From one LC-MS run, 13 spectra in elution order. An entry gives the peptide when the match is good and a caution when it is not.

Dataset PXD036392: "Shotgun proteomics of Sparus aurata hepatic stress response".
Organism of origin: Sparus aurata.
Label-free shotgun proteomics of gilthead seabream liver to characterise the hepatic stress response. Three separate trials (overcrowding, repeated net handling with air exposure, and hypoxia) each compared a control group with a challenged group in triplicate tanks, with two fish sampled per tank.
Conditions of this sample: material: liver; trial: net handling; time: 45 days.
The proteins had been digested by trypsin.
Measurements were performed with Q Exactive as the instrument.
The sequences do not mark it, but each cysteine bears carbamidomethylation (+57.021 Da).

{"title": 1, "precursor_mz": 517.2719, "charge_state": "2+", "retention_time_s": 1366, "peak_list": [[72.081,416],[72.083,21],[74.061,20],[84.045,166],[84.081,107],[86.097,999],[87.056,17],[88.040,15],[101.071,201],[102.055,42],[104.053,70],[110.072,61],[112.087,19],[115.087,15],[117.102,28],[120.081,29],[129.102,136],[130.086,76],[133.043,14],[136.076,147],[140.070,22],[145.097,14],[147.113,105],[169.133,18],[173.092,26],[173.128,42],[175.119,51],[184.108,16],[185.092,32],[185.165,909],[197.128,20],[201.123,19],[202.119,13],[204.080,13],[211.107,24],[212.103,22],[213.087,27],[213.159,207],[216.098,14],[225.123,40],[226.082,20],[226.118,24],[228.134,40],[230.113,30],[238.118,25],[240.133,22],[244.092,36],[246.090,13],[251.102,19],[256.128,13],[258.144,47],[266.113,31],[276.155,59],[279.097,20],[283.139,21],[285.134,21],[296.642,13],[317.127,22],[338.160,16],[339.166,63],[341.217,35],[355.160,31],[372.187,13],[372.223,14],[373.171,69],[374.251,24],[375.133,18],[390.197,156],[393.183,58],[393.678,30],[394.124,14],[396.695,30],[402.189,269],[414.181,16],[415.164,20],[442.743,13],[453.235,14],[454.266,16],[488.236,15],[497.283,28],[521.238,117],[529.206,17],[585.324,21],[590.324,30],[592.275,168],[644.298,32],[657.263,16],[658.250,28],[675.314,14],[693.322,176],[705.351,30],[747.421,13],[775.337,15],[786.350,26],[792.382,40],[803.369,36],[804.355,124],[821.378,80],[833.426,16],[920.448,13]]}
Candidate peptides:
1. LVQTAMNEK (confidence 99%)
PTMs: none
Observed mass: 1032.529 Da
Order taken from the database: none
Assigned peaks: 72.081 (V immonium); 74.061 (T immonium); 84.045 (E-18 immonium); 84.081 (K-17 immonium); 86.097 (L/I immonium); 87.056 (N immonium); 101.071 (Q immonium); 102.055 (E immonium); 104.053 (M immonium); 129.102 (y1-18); 130.086 (y1-17); 145.097 (internal TA-28); 147.113 (y1); 173.092 (internal TA); 185.165 (a2); 202.119 (internal QT-28); 212.103 (internal QT-18); 213.159 (b2); 216.098 (internal NE-28); 226.082 (internal NE-18); 228.134 (internal VQ); 230.113 (internal QT); 244.092 (internal NE); 246.090 (internal MN); 258.144 (y2-18); 276.155 (y2); 296.642 (y5(2+)); 317.127 (internal AMN); 338.160 (y6-18(2+)); 341.217 (b3); 372.187 (y3-18); 373.171 (y3-17); 375.133 (internal MNE); 390.197 (y3); 402.189 (y7-18(2+)); 521.238 (y4); 592.275 (y5); 675.314 (y6-18); 693.322 (y6); 803.369 (y7-18); 804.355 (y7-17); 821.378 (y7); 920.448 (y8)

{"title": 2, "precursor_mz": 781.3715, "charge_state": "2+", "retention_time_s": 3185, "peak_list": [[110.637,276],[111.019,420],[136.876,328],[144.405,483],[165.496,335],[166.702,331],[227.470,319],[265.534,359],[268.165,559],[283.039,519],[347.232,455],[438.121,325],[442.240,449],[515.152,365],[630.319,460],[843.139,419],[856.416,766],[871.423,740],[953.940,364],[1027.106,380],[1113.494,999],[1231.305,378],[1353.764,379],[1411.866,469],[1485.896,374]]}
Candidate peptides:
1. ATLYPCPETPQER (confidence 90%)
PTMs: only the fixed ones
Observed mass: 1560.728 Da
Order taken from the database: A1-Y4, P5-C6, P7-E8, T9-R13
Assigned peaks: 268.165 (b3-18); 630.319 (y5); 856.416 (y7); 1113.494 (y9)

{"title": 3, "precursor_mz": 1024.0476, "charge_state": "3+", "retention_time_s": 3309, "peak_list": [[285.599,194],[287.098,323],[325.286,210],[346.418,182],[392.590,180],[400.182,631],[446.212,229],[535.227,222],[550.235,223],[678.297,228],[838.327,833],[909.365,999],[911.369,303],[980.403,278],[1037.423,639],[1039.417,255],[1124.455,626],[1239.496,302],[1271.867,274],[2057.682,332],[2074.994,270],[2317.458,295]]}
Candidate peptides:
1. INDGICDCCDTTDEYNSGAACQNTCR (confidence 90%)
PTMs: only the fixed ones
Observed mass: 3069.121 Da
Order taken from the database: I1-G4, I5-N16, N23-R26
Assigned peaks: 287.098 (internal NDG); 400.182 (b4); 550.235 (y4); 678.297 (y5); 838.327 (y6); 909.365 (y7); 980.403 (y8); 1037.423 (y9); 1124.455 (y10)

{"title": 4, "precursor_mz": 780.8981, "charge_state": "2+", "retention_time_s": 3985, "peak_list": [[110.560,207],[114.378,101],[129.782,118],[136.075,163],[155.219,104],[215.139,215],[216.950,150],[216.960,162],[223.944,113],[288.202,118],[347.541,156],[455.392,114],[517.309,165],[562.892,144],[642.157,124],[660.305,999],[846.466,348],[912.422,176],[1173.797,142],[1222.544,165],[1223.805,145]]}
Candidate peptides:
1. ELNETQSELTQLR (confidence 90%)
PTMs: none
Observed mass: 1559.782 Da
Order taken from the database: E1-Q6, S7-L9, T10-Q11, L12-R13
Assigned peaks: 215.139 (a2); 288.202 (y2); 517.309 (y4); 846.466 (y7)

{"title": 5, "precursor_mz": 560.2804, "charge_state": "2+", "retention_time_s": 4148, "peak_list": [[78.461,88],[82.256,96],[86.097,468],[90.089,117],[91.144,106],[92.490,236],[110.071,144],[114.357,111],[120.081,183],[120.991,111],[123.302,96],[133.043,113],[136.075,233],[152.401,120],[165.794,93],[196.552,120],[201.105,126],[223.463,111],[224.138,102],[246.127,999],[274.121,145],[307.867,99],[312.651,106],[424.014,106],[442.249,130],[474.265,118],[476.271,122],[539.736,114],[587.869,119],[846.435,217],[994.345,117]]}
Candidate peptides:
1. CIPCLDTIK (confidence 90%)
PTMs: only the fixed ones
Observed mass: 1118.546 Da
Order taken from the database: C1-I2, P3-L5, D6-K9
Assigned peaks: 86.097 (L/I immonium); 133.043 (a1); 246.127 (a2); 274.121 (b2); 476.271 (y4); 846.435 (y7)

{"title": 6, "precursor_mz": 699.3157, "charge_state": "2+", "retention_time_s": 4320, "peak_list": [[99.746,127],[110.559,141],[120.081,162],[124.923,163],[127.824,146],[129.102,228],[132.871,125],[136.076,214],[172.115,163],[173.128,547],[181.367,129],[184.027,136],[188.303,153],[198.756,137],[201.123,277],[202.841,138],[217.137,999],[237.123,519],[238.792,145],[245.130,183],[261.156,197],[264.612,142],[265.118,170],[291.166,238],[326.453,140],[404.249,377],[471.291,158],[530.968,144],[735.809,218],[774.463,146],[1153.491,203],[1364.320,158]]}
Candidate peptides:
1. MIEQDDFDIGSK (confidence 90%)
PTMs: none
Observed mass: 1396.617 Da
Order taken from the database: M1-I2, E3-D8, G10-K12
Assigned peaks: 120.081 (F immonium); 129.102 (y1-18); 217.137 (a2); 245.130 (b2); 291.166 (y3); 404.249 (y4); 1153.491 (y10)

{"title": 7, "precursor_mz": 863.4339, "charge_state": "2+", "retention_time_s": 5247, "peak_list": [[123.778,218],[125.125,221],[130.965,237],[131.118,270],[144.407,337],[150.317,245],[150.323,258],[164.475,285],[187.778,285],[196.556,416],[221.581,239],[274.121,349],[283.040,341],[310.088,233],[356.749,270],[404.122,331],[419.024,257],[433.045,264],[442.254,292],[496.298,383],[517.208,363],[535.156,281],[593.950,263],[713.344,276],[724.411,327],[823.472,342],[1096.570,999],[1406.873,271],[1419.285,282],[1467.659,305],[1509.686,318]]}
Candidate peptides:
1. ICDQISDAVLDAHLR (confidence 90%)
PTMs: only the fixed ones
Observed mass: 1724.853 Da
Order taken from the database: I1-C2, D3-Q4, S6-A8, L10-D11, A12-R15
Assigned peaks: 274.121 (b2); 404.122 (internal CDQ); 496.298 (y4); 517.208 (b4); 724.411 (y6); 823.472 (y7); 1096.570 (y10)

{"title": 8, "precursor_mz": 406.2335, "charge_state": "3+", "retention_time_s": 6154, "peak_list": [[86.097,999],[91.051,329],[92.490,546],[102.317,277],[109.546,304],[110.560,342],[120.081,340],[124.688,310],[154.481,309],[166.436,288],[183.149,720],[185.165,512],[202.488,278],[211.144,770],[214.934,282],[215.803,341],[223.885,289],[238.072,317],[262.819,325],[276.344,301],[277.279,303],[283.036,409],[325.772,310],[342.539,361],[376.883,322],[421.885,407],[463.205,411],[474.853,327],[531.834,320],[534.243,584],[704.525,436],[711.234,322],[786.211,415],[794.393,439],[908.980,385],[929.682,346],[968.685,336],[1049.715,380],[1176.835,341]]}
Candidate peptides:
1. VIPLFIAQCR (confidence 90%)
PTMs: only the fixed ones
Observed mass: 1215.679 Da
Order taken from the database: V1-L4, F5-I6, Q8-R10
Assigned peaks: 86.097 (L/I immonium); 120.081 (F immonium); 185.165 (a2); 463.205 (y3); 534.243 (y4); 794.393 (y6)

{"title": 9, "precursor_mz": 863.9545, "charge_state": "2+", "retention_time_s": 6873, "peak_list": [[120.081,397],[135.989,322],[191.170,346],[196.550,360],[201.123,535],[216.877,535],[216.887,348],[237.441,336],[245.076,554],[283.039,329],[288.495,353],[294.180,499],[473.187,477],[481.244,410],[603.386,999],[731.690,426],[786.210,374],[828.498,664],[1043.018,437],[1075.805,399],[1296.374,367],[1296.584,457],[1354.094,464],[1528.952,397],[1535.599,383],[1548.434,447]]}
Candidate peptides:
1. DLDELQANPQPLVFK (confidence 90%)
PTMs: none
Observed mass: 1725.894 Da
Order taken from the database: D1-E4, L5-N8, P9-Q10, P11-V13, F14-K15
Assigned peaks: 120.081 (F immonium); 201.123 (a2); 294.180 (y2); 473.187 (b4); 603.386 (y5); 828.498 (y7)

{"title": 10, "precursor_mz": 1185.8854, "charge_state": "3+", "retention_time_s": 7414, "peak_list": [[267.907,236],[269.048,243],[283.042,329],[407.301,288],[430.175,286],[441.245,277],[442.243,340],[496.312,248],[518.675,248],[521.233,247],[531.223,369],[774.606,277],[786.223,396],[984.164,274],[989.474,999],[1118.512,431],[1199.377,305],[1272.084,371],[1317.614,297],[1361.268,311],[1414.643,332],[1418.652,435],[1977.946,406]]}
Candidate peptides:
1. EVAPTCATSVSAFQEPPVHETGAAPLMDWDDVK (confidence 60%)
2. none of these (confidence 40%)
Observed mass: 3554.634 Da
Assigned peaks: 430.175 (internal APTC); 531.223 (internal PTCAT); 989.474 (y18(2+)); 1118.512 (y9); 1317.614 (y12); 1418.652 (y13); 1977.946 (y18)

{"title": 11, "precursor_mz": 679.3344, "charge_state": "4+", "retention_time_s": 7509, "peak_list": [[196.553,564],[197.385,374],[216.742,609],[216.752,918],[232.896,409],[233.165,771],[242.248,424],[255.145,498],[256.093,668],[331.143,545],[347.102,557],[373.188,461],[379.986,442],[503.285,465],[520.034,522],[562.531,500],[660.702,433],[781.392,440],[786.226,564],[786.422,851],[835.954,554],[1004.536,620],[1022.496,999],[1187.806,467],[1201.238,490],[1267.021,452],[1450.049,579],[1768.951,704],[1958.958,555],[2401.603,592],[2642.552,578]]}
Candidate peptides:
1. IGCEVIAASVDSHFSHFAWINTPR (confidence 60%)
2. none of these (confidence 40%)
Observed mass: 2713.308 Da
Assigned peaks: 255.145 (y2-17); 331.143 (b3); 786.422 (y6); 1004.536 (y8)

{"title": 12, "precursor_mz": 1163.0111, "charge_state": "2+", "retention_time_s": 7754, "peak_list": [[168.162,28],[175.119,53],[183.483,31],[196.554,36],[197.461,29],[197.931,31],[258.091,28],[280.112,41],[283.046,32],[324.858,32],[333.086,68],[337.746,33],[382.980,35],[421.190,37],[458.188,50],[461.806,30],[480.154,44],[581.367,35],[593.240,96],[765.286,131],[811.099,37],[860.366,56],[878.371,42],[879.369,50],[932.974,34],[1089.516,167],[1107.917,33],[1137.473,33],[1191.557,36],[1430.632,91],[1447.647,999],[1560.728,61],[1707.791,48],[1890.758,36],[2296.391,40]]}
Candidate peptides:
1. GDLGDCFIPCTPNGCMELIR (confidence 90%)
PTMs: only the fixed ones
Observed mass: 2324.008 Da
Order taken from the database: G1-D5, P9-T11, P12-I19
Assigned peaks: 175.119 (y1); 258.091 (internal PC); 333.086 (internal GDC); 421.190 (internal CFI); 458.188 (b5); 480.154 (internal GDCF); 765.286 (b7); 860.366 (b8-18); 878.371 (b8); 1089.516 (y9); 1430.632 (y12-17); 1447.647 (y12); 1560.728 (y13); 1707.791 (y14)

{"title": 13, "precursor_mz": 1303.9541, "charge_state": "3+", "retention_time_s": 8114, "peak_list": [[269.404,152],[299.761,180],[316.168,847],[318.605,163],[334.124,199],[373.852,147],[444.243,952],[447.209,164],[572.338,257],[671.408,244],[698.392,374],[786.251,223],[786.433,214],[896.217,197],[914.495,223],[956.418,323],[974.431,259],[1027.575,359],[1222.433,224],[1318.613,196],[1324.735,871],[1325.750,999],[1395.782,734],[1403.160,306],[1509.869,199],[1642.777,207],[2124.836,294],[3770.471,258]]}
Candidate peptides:
1. IMAMLEDSTIAVGGENDESDCYIAPTVLQDVKPEAK (confidence 90%)
PTMs: only the fixed ones
Observed mass: 3908.840 Da
Order taken from the database: I1-A3, L5-I10, A11-I23, P25-V27, P33-K36
Assigned peaks: 316.168 (b3); 334.124 (internal MAM); 444.243 (y4); 447.209 (b4); 572.338 (y5); 671.408 (y6); 698.392 (y13(2+)); 786.433 (y7); 914.495 (y8); 974.431 (b9-18); 1027.575 (y9); 1324.735 (y12); 1395.782 (y13); 1403.160 (y26(2+))